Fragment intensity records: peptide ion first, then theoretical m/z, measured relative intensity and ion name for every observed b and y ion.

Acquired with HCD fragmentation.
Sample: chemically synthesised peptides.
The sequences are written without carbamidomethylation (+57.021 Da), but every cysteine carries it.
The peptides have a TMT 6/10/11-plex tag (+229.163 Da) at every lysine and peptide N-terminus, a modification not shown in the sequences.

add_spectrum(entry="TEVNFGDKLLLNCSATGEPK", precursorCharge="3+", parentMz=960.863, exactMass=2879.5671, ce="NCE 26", mz=np.array([331.218,376.276,473.328,559.329,659.393,675.377,731.919,760.440,788.461,831.477,845.003,902.024,918.509,945.050,982.040,992.489,1025.556,1061.074,1078.540,1111.598,1161.630,1192.583,1204.630,1305.667]), intensity=np.array([1100,1500,9999,600,2500,1500,2700,2300,3401,1200,5297,3000,1600,6801,1500,3999,1600,2199,1000,900,1100,1400,4799,1000]), label=["b(1)","y(1)","y(2)","b(3)","y(4)","b(8)++","b(9)++","y(5)","b(10)++","y(6)","b(11)++","b(12)++","y(7)","y(13)++","b(13)++","b(7)","b(14)++","b(15)++","y(8)","b(16)++","y(17)++","y(9)","b(18)++","y(10)"])

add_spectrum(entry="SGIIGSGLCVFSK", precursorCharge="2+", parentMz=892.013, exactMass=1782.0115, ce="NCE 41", mz=np.array([317.202,374.224,376.276,463.308,487.308,600.392,610.376,657.413,709.445,744.445,801.467,869.475,914.551,982.559,1039.581,1074.582,1126.613,1173.650,1183.634,1296.718,1320.718,1466.824]), intensity=np.array([2700,8998,3798,4299,9999,3501,3701,1899,1300,1400,2800,1300,1500,300,600,1700,400,500,1200,500,200,100]), label=["b(1)","b(2)","y(1)","y(2)","b(3)","b(4)","y(3)","b(5)","y(4)","b(6)","b(7)","y(5)","b(8)","y(6)","y(7)","b(9)","y(8)","b(10)","y(9)","y(10)","b(11)","y(12)"])

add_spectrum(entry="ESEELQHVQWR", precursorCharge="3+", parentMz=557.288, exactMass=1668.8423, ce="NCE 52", mz=np.array([175.119,359.213,361.198,363.196,446.245,489.257,548.288,575.287,588.325,704.330,725.384,817.414,853.443,945.473]), intensity=np.array([6899,8998,2500,300,6298,2500,1300,9999,3200,7099,1000,900,200,300]), label=["y(1)","b(1)","y(2)","y(5)++","b(2)","y(3)","y(8)++","b(3)","y(4)","b(4)","y(5)","b(5)","y(6)","b(6)"])

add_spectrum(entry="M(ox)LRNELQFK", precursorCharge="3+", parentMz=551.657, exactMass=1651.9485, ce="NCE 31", mz=np.array([376.276,445.242,523.344,565.813,582.340,638.882,651.403,764.487]), intensity=np.array([4284,4284,9999,1428,1428,2856,7143,4284]), label=["y(1)","b(5)++","y(2)","b(7)++","y(7)++","y(8)++","y(3)","y(4)"])

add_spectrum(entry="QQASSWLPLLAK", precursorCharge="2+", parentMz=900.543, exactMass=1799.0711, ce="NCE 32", mz=np.array([358.229,376.276,447.313,486.287,557.324,560.397,644.357,673.481,731.389,770.534,883.618,917.468,1030.552,1069.697,1127.605,1156.729,1240.689,1243.761,1314.798,1353.773,1424.810,1442.857]), intensity=np.array([2900,3501,3200,2500,1999,1800,1700,300,2199,9999,2099,3601,7201,1000,200,900,900,1200,900,900,700,1100]), label=["b(1)","y(1)","y(2)","b(2)","b(3)","y(3)","b(4)","y(4)","b(5)","y(5)","y(6)","b(6)","b(7)","y(7)","b(8)","y(8)","b(9)","y(9)","y(10)","b(10)","b(11)","y(11)"])

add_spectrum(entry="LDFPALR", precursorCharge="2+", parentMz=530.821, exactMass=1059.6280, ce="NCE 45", mz=np.array([175.119,288.203,343.254,359.240,456.293,458.281,603.361,605.350,702.402,718.388,773.440]), intensity=np.array([8197,700,1700,200,1700,9999,7797,7001,1999,700,1700]), label=["y(1)","y(2)","b(1)","y(3)","y(4)","b(2)","y(5)","b(3)","b(4)","y(6)","b(5)"])

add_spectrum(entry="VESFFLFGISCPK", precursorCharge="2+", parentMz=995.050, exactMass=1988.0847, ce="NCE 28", mz=np.array([329.239,458.281,473.328,633.359,692.382,720.391,839.450,890.497,952.534,1037.565,1099.603,1150.649,1156.624,1269.708,1297.718,1531.818]), intensity=np.array([3501,4399,9999,3501,3300,6201,5497,7201,6801,5200,5000,2099,1700,4599,1600,1700]), label=["b(1)","b(2)","y(2)","y(3)","b(4)","y(4)","b(5)","y(6)","b(6)","y(7)","b(7)","y(8)","b(8)","b(9)","y(9)","y(11)"])

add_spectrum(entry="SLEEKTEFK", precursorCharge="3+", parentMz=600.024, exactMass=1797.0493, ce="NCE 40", mz=np.array([317.202,376.276,430.286,523.344,555.850,559.329,573.842,620.371,638.363,652.387,684.892,688.371,711.898,741.434,753.434,1045.629,1110.692,1239.735,1275.720,1368.777]), intensity=np.array([7997,7597,4099,9999,3701,7797,1300,3999,5497,4899,2800,5698,1899,3200,7499,300,300,900,500,300]), label=["b(1)","y(1)","b(2)","y(2)","y(5)++","b(3)","b(6)++","y(6)++","b(7)++","y(3)","y(7)++","b(4)","b(8)++","y(8)++","y(4)","b(5)","y(5)","y(6)","b(7)","y(7)"])

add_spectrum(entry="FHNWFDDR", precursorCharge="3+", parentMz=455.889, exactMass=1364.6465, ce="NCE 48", mz=np.array([175.119,257.652,290.146,314.674,377.239,405.173,514.298,552.241,628.340,738.321]), intensity=np.array([9301,1300,9999,700,9599,1400,1999,1000,400,100]), label=["y(1)","b(2)++","y(2)","b(3)++","b(1)","y(3)","b(2)","y(4)","b(3)","y(5)"])